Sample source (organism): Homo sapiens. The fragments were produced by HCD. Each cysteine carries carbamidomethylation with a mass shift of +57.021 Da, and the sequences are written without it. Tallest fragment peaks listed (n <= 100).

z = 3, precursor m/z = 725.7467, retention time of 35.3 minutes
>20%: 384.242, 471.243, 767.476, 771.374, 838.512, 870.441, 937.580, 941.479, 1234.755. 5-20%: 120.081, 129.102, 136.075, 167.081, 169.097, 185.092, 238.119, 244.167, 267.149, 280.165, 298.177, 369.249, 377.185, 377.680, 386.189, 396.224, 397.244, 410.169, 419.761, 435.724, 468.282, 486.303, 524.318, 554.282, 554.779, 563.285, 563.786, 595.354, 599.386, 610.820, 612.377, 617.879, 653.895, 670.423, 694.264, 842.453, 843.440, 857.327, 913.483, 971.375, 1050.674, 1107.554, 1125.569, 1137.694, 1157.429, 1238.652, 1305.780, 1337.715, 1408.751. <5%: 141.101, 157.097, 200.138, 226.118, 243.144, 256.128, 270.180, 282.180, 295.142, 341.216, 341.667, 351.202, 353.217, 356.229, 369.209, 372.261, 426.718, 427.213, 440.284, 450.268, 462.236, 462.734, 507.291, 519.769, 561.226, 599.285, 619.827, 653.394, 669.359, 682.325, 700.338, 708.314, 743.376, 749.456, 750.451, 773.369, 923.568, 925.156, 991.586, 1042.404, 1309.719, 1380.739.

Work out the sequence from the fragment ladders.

The precursor's neutral mass is 2174.218 Da, given m/z 725.7467 and charge 3+.

The y series is read from the C-terminus and starts from water plus a proton (19.018):
y2 244.167: +225.149 = a gap consistent with K + P
y3 372.261: +128.094 = K
y4 486.303: +114.042 = N
y5 599.386: +113.083 = L/I
y6 670.423: +71.037 = A
y7 767.476: +97.053 = P
y8 838.512: +71.036 = A
y9 937.580: +99.068 = V
y10 1050.674: +113.094 = L/I
y11 1137.694: +87.020 = S
y12 1234.755: +97.061 = P
y13 1305.780: +71.025 = A
Going from the last y ion to the whole peptide (MH+): 869.45 = an unassigned stretch

For the b series, read from the N-terminus and start from a proton (1.007):
b ion 599.285: +598.278 = an unassigned stretch
b ion 700.338: +101.053 = T
b ion 771.374: +71.036 = A
b ion 870.441: +99.067 = V
b ion 941.479: +71.038 = A
b ion 1125.569: +184.090 = a gap consistent with P + S
b ion 1238.652: +113.083 = L/I
b ion 1337.715: +99.063 = V
b ion 1408.751: +71.036 = A

Together the steps give <598.278>TAVAPSLVAPALNK<225.149>, with each open stretch written as its mass. L = Leu or Ile.

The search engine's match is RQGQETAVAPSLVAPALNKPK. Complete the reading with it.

598.278: RQGQE, 598.282 by calculation
225.149: PK, 225.148 by calculation
Total: 2174.217 Da calculated, 2174.218 Da from the precursor.

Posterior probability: 0.99
Peak labels: 129.102 [y1-H2O] | 141.101 [int AP-CO] | 157.097 [int PS-CO] | 167.081 [int PS-H2O] | 169.097 [int AP] | 185.092 [int PS] | 238.119 [int APS-H2O] | 243.144 [int NK] | 244.167 [y2] | 256.128 [int APS] | 280.165 [int PSL-H2O] | 282.180 [int PAL] | 298.177 [int PSL] | 341.667 [b6-H2O^2] | 353.217 [int APAL] | 356.229 [int LNK] | 369.209 [int APSL] | 372.261 [y3] | 377.185 [b7-H2O^2] | 377.680 [b7-NH3^2] | 384.242 [y7^2] | 386.189 [b7^2] | 396.224 [int PALN] | 397.244 [int PSLV] | 419.761 [y8^2] | 426.718 [b8-H2O^2] | 427.213 [b8-NH3^2] | 435.724 [b8^2] | 462.236 [b9-H2O^2] | 462.734 [b9-NH3^2] | 468.282 [int PSLVA] | 471.243 [b9^2] | 486.303 [y4] | 519.769 [b10^2] | 524.318 [int PALNK] | 554.282 [b11-H2O^2] | 554.779 [b11-H2O^2 iso1] | 563.285 [b11^2] | 563.786 [b11^2 iso1] | 599.285 [b5] | 599.386 [y5] | 610.820 [b12-H2O^2] | 617.879 [y12^2] | 619.827 [b12^2] | 653.394 [y13^2] | 653.895 [y13^2 iso1] | 669.359 [b13^2] | 670.423 [y6] | 682.325 [b6-H2O] | 700.338 [b6] | 743.376 [a7] | 750.451 [y7-NH3] | 767.476 [y7] | 771.374 [b7] | 838.512 [y8] | 870.441 [b8] | 913.483 [a9] | 937.580 [y9] | 941.479 [b9] | 1050.674 [y10] | 1107.554 [b11-H2O] | 1125.569 [b11] | 1137.694 [y11] | 1234.755 [y12] | 1238.652 [b12] | 1305.780 [y13] | 1309.719 [a13] | 1337.715 [b13] | 1408.751 [b14]